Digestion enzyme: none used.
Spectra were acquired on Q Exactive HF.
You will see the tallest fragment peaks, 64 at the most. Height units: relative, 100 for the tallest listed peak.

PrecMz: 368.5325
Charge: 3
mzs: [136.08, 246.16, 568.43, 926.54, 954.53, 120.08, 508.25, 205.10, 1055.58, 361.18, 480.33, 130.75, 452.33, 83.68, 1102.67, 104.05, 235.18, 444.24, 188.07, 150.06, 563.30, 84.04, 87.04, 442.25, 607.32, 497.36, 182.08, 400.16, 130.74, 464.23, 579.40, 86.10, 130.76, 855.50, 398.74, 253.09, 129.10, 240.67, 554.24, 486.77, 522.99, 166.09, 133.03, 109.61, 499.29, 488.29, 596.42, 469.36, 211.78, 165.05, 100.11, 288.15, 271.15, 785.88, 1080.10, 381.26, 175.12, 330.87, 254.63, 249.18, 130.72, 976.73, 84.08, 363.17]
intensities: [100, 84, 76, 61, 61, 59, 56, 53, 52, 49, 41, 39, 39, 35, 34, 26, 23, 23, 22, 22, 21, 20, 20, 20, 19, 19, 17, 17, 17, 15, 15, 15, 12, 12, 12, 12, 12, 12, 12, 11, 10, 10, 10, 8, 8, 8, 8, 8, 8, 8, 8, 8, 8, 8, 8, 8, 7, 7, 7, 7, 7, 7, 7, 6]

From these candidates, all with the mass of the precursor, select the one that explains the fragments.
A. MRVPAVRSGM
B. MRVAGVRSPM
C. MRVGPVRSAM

Choice C (MRVGPVRSAM). b and y ions matched: 4 for A, 4 for B and 10 for C.

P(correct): 0.99
Assignments: 104.05 immonium M | 150.06 y1 | 271.15 b5²⁺ | 288.15 b2 | 398.74 b7²⁺ | 442.25 b8²⁺ | 444.24 b4 | 464.23 y4 | 486.77 y9²⁺ | 563.30 y5 | 926.54 a9 | 954.53 b9